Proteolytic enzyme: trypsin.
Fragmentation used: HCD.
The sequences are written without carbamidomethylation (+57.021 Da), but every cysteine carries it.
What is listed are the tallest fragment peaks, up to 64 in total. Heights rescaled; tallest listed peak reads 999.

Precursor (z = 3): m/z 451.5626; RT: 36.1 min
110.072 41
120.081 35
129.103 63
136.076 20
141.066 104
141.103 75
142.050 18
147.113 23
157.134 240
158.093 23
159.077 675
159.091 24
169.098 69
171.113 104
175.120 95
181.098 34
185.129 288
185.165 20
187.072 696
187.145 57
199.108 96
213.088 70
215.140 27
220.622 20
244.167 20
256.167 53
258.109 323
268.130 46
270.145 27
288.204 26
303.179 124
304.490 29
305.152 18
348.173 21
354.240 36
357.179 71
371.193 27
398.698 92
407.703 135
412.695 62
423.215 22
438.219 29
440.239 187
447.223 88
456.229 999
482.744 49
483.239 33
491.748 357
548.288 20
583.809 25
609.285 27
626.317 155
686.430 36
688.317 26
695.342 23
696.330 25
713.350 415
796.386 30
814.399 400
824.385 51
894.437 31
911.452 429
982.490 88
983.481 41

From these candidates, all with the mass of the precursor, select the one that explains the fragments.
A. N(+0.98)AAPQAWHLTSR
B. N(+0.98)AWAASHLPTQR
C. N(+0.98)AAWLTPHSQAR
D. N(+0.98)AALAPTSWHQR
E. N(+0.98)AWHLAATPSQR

Selected: D, N(+0.98)AALAPTSWHQR. How many b and y ions match? 5 for A, 4 for B, 5 for C, 18 for D and 4 for E.

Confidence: 99%
Fragment matches: 110.072 immonium H | 141.103 int AP-CO | 157.134 int AL-CO | 158.093 y1-NH3 | 159.077 a2 | 159.091 immonium W | 169.098 int AP | 171.113 int PT-CO | 175.120 y1 | 181.098 int PT-H2O | 185.129 int AL | 187.072 b2 | 199.108 int PT | 220.622 y3^2+ | 256.167 int AAL | 258.109 b3 | 270.145 int APT | 303.179 y2 | 305.152 y4-NH3^2+ | 348.173 y5-H2O^2+ | 357.179 y5^2+ | 371.193 b4 | 398.698 y6-H2O^2+ | 407.703 y6^2+ | 423.215 y3-NH3 | 440.239 y3 | 447.223 y7-H2O^2+ | 456.229 y7^2+ | 482.744 y8-H2O^2+ | 483.239 y8-NH3^2+ | 491.748 y8^2+ | 548.288 y9^2+ | 583.809 y10^2+ | 609.285 y4-NH3 | 626.317 y4 | 695.342 y5-H2O | 696.330 y5-NH3 | 713.350 y5 | 796.386 y6-H2O | 814.399 y6 | 911.452 y7 | 982.490 y8